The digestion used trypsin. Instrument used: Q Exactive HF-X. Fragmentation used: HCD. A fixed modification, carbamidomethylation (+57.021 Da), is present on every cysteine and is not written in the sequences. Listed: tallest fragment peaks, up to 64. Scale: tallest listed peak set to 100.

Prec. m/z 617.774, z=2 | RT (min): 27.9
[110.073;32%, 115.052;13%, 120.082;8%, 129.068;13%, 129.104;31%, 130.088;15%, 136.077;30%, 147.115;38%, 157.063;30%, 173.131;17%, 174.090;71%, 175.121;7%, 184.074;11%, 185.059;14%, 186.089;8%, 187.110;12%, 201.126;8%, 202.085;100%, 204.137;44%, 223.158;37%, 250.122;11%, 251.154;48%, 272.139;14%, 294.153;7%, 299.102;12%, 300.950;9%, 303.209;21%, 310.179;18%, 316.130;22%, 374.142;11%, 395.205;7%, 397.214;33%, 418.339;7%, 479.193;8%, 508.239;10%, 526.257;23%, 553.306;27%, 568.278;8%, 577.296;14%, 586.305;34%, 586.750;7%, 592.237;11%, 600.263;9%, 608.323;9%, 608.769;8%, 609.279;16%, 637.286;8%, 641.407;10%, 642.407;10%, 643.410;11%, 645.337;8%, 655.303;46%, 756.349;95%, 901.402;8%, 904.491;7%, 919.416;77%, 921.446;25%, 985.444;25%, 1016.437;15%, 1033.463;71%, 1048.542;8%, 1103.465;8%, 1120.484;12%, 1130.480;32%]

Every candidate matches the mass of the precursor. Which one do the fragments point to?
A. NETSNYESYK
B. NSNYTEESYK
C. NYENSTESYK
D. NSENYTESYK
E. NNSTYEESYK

B (NSNYTEESYK). Per candidate, the matched b and y ions number 5 for A, 12 for B, 5 for C, 7 for D and 8 for E.

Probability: 99%
Assignments: y1-H2O+ (129.10) | y1-NH3+ (130.09) | imm(Y) (136.08) | y1+ (147.12) | a2+ (174.09) | b2-H2O+ (184.07) | b2-NH3+ (185.06) | b2+ (202.09) | b3-NH3+ (299.10) | y2+ (310.18) | b3+ (316.13) | y3+ (397.21) | b4+ (479.19) | y4+ (526.26) | prec-H2O++ (608.77) | y5-H2O+ (637.29) | y5+ (655.30) | y6+ (756.35) | y7-H2O+ (901.40) | y7+ (919.42) | y8-NH3+ (1016.44) | y8+ (1033.46) | y9-NH3+ (1103.47) | y9+ (1120.48)